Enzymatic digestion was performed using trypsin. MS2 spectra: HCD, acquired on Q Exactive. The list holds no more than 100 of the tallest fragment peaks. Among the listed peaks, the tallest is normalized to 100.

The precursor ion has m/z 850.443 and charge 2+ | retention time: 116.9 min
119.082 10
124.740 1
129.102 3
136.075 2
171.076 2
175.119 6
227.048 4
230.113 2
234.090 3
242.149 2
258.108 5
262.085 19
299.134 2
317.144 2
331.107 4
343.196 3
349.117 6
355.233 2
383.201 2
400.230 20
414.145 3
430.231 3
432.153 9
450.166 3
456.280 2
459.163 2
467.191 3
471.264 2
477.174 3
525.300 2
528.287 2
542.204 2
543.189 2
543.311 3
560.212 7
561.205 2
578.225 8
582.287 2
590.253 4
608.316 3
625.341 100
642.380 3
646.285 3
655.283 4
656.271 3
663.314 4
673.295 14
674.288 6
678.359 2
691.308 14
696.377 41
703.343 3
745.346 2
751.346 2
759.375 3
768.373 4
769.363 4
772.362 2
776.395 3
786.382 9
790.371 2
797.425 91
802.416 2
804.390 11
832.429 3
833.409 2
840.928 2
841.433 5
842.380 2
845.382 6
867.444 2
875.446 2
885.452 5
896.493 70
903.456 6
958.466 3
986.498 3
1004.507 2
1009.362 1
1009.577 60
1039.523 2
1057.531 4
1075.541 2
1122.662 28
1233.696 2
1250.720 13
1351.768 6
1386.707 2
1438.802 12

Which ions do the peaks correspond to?
175.119 y(1) +R, 400.230 y(3) +PQ, 471.264 y(4) +A, 528.287 y(5) +G, 625.341 y(6) +P, 696.377 y(7) +A, 797.425 y(8) +T, 896.493 y(9) +V, 1009.577 y(10) +L, 1122.662 y(11) +L, 1250.720 y(12) +Q, 1351.768 y(13) +T, 1438.802 y(14) +S, 262.085 b(2) +TC[Carbamidomethyl], 349.117 b(3) +S, 450.166 b(4) +T, 578.225 b(5) +Q, 691.308 b(6) +L, 804.390 b(7) +L, 903.456 b(8) +V, 1004.507 b(9) +T, 1075.541 b(10) +A, 383.201 y(3)-NH3, 608.316 y(6)-NH3, 1233.696 y(12)-NH3, 331.107 b(3)-H2O, 432.153 b(4)-H2O, 560.212 b(5)-H2O, 673.295 b(6)-H2O, 786.382 b(7)-H2O, 885.452 b(8)-H2O, 986.498 b(9)-H2O, 1057.531 b(10)-H2O, 234.090 a(2), 663.314 a(6), 776.395 a(7), 841.433 p-H2O++, 230.113 int. TQ, 242.149 int. QL, 299.134 int. STQ-H2O, 317.144 int. STQ, 343.196 int. TQL, 355.233 int. QLL, 430.231 int. STQL, 456.280 int. TQLL, 477.174 int. C[Carbamidomethyl]STQ

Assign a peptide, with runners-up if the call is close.
TC[Carbamidomethyl]STQLLVTAPGAPQR 99%

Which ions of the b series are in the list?
b2, b3, b4, b5, b6, b7, b8, b9 and b10.

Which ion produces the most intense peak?
The signal at m/z 625.341 corresponds to y(6), namely the last 6 residues (PGAPQR), charge 1+.

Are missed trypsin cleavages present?
No missed cleavages.

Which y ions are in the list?
y1, y3, y4, y5, y6, y7, y8, y9, y10, y11, y12, y13 and y14.